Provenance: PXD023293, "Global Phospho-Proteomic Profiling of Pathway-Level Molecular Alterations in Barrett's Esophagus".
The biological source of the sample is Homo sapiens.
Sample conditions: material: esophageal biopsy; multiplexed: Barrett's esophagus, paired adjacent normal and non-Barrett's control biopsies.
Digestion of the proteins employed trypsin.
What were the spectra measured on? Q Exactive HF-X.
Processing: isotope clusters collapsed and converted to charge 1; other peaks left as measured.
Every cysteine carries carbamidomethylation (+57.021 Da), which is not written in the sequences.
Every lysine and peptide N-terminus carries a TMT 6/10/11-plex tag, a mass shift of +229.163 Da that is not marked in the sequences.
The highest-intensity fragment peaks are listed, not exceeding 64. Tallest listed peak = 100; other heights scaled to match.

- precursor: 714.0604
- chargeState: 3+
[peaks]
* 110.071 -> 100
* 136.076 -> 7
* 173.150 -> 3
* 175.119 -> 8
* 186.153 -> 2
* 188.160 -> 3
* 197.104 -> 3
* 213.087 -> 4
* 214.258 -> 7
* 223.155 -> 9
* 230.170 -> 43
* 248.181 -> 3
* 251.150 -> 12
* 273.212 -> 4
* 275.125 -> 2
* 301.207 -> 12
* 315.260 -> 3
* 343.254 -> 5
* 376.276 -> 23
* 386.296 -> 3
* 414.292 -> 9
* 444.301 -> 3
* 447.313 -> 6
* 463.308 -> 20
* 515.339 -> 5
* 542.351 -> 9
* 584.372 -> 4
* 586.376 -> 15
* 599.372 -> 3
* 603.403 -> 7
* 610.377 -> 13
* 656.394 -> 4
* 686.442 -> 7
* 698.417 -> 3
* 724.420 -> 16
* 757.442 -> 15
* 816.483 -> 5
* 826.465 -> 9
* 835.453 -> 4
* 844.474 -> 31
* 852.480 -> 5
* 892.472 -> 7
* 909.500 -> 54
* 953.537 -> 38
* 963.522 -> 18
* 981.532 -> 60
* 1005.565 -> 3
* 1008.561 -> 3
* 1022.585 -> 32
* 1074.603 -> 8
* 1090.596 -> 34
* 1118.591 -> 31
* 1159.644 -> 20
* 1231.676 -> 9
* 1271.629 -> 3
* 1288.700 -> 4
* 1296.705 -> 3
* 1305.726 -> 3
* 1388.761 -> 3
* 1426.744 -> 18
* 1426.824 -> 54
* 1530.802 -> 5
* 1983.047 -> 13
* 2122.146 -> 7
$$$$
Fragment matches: 110.071 imm. H; 981.532 b8; 909.500 y6; 230.170 cleaved tag; 953.537 a8; 1090.596 a9; 1022.585 y7; 844.474 b7; 1118.591 b9; 376.276 y1; 1159.644 y8; 463.308 y2; 963.522 b8-H2O; 724.420 y4; 757.442 b6; 610.377 y3; 251.150 internal-HL; 301.207 b1; 826.465 b7-H2O; 1231.676 b10; 223.155 y2-H2O++; 414.292 b2; 542.351 b3; 892.472 y6-NH3; 816.483 a7; 1530.802 b13; 852.480 y5; 1288.700 b11; 273.212 a1; 835.453 y5-NH3; 656.394 b5; 1005.565 y7-NH3; 599.372 b4; 386.296 a2; 1296.705 y9; 275.125 internal-HH
First choice: AIQGGTSHHLGQNFSK [confident]
Elemental formula: C88[13C]8H152N26[15N]2O27
Calculated mass: 2139.1591 Da
Error: +0.1 ppm
Intensity explained: 76%
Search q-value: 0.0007
Order taken from the database: none